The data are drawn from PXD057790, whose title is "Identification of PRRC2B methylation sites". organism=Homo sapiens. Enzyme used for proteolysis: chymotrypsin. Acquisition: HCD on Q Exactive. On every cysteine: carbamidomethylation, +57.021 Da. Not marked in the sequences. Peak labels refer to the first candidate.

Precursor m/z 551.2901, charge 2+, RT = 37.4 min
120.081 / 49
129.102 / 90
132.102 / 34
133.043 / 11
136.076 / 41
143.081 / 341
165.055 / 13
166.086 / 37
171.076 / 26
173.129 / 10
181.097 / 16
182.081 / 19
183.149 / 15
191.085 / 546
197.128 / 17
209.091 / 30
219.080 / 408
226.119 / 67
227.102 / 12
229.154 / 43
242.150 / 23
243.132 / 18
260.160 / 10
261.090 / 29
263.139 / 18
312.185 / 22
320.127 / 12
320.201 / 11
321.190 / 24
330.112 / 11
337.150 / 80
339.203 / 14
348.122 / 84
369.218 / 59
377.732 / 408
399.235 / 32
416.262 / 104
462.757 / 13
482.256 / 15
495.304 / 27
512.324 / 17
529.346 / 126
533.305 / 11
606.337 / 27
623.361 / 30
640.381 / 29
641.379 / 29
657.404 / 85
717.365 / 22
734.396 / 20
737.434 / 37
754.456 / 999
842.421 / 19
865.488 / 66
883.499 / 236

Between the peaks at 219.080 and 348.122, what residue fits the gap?
The step is 129.042; glutamate (E) has residue mass 129.043 and matches it.

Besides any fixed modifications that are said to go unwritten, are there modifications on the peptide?
No reportable modification.

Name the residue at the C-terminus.
L/I, that is, leucine or isoleucine.

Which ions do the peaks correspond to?
y1	132.102
a2	191.085
int EP-H2O	209.091
b2	219.080
int PQ	226.119
int EP	227.102
y2-H2O	242.150
y2-NH3	243.132
y2	260.160
int ME	261.090
a3	320.127
b3-H2O	330.112
int PQL	339.203
b3	348.122
y6-NH3^2+	369.218
y6^2+	377.732
y3-NH3	399.235
y3	416.262
int PQLR	495.304
y4-NH3	512.324
y4	529.346
int PQLRQ	623.361
y5-NH3	640.381
y5	657.404
y6-NH3	737.434
y6	754.456
b7	842.421
y7-H2O	865.488
y7	883.499

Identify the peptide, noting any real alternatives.
SMEPQLRQL
Confidence in the match: 99%
Other candidates: none found

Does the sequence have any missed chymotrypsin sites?
The count is 1, after L6.